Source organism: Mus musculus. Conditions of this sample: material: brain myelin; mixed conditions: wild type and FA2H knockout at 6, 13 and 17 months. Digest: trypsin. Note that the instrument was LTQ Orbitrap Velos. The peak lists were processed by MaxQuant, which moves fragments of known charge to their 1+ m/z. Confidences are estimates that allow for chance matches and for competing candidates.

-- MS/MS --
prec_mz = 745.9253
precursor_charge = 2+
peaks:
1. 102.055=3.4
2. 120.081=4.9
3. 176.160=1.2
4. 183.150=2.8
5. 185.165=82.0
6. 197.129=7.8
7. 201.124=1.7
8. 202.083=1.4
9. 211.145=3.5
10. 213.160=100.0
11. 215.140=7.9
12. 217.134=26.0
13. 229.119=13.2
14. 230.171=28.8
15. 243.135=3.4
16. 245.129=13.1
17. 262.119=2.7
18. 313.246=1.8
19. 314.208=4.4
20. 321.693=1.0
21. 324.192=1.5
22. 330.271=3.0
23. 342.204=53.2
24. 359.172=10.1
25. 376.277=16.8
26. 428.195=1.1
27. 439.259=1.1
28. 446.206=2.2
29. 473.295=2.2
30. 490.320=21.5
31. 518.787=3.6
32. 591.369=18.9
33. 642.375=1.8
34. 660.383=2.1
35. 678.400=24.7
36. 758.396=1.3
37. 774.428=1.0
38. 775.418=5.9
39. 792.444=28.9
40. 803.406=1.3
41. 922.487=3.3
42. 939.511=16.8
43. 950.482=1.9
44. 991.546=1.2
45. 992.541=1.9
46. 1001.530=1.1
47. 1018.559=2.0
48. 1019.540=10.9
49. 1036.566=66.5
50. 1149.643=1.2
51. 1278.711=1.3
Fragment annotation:
  376.28 y1 +K(+229.16)
  490.32 y2 +N
  591.37 y3 +T
  678.40 y4 +S
  792.44 y5 +N
  939.51 y6 +F
  1036.57 y7 +P
  518.79 y7++
  1149.64 y8 +I
  213.16 b2 +IV
  342.20 b3 +E
  1001.53 b9
  473.30 y2-NH3
  660.38 y4-H2O
  774.43 y5-H2O
  775.42 y5-NH3
  922.49 y6-NH3
  1018.56 y7-H2O
  1019.54 y7-NH3
  324.19 b3-H2O
  185.17 a2
  314.21 a3
  183.15 IP-CO internal
  201.12 VE-CO internal
  202.08 NS internal
  211.15 IP internal
  215.14 EI-CO internal
  217.13 PF-CO internal
  229.12 VE internal
  243.14 EI internal
  245.13 PF internal
  262.12 FN internal
  359.17 PFN internal
  439.26 VEIP internal
  446.21 PFNS internal
  102.06 Imm-E
  120.08 Imm-F
  230.17 tag ion
Possible identities: {"IVEIPFNSTNK(+229.16)": "99%"}
Chemical formula: C65[13C]4H112N15[15N]O20
Calculated monoisotopic mass: 1489.8343 Da
Share of listed intensity explained: 96%
Taxon: Mus musculus
Observed mass: 1489.836 Da